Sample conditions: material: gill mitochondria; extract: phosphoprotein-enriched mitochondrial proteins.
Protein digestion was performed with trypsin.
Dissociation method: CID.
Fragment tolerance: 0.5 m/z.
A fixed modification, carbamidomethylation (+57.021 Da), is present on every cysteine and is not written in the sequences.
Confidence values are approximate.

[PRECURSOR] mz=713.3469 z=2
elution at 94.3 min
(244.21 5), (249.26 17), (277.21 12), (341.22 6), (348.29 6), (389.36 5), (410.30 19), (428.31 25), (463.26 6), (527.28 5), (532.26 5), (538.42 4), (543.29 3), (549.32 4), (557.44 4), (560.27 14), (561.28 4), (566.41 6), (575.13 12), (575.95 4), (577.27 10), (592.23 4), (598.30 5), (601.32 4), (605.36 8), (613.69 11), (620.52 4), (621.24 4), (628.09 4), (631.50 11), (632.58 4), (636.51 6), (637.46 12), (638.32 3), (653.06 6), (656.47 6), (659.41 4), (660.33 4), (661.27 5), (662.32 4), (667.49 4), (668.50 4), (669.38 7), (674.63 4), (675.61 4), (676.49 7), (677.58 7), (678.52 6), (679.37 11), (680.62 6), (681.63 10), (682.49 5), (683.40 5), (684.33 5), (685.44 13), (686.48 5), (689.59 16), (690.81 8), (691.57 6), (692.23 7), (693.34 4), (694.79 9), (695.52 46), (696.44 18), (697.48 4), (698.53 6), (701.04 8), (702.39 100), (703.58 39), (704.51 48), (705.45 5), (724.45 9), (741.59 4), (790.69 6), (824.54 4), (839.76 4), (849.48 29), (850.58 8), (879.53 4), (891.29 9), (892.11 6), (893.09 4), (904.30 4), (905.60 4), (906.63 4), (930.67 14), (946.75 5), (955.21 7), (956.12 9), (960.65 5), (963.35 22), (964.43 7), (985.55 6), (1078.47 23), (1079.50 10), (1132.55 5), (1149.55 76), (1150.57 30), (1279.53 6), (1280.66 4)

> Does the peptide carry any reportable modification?
The answer is no.

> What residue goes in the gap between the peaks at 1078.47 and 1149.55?
The two peaks differ by 71.08; this matches alanine (A), residue mass 71.04.

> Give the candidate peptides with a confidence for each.
YLADNFPSELEK [99%]

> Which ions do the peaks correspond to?
y3+ at 389.36, y5+ at 605.36, y6+ at 702.39, y7+ at 849.48, y8+ at 963.35, y9+ at 1078.47, y10+ at 1149.55, b2+ at 277.21, b3+ at 348.29, b4+ at 463.26, b5+ at 577.27, b6+ at 724.45, b11+ at 1279.53, y6-H2O+ at 684.33, y6-NH3+ at 685.44, b5-NH3+ at 560.27, a2+ at 249.26, a5+ at 549.32, p-H2O++ at 704.51, b5-NH3+ 13C at 561.28, y6-NH3+ 13C at 686.48, y6+ 13C at 703.58, y7+ 13C at 850.58, y8+ 13C at 964.43, y9+ 13C at 1079.50, b11+ 13C at 1280.66

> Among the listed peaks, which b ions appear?
b2, b3, b4, b5, b6 and b11.

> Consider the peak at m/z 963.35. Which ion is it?
The ion at m/z 963.35 is y8+, corresponding to the last 8 residues (NFPSELEK), charge 1+.